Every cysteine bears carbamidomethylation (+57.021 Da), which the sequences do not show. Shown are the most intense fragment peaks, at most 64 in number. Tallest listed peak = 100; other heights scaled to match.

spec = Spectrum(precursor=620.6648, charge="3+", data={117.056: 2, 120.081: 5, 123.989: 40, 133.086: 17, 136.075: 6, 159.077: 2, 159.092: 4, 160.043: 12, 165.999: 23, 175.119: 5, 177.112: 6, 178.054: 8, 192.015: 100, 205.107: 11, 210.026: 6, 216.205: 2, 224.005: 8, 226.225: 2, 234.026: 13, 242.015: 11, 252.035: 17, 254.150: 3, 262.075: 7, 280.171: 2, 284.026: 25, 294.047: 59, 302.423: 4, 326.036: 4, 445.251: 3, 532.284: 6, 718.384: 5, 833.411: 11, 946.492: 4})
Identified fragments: y1 +R 175.119; y4 +AAQ 445.251; y5 +S 532.284; y7 +VS 718.384; y8 +D 833.411; y9 +L 946.492; b2 +AS 159.077; b3-H2O 254.150
Possible identities:
* ASLGASAAATLLDVSSAAQR (high)
Mods: none | Chemical formula: C77H134N24O29 | Monoisotopic mass: 1858.9749 Da | Explained intensity: 9% | Bond coverage: 7 of 19 | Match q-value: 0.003 | Measured neutral mass: 1858.973 Da | Order not shown by the fragments: A1-S2, L3-L11, V14-S15, A17-Q19

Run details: Enzyme used for proteolysis: trypsin. Which instrument? Orbitrap Fusion. Note that fragments of known charge are reported as if singly charged.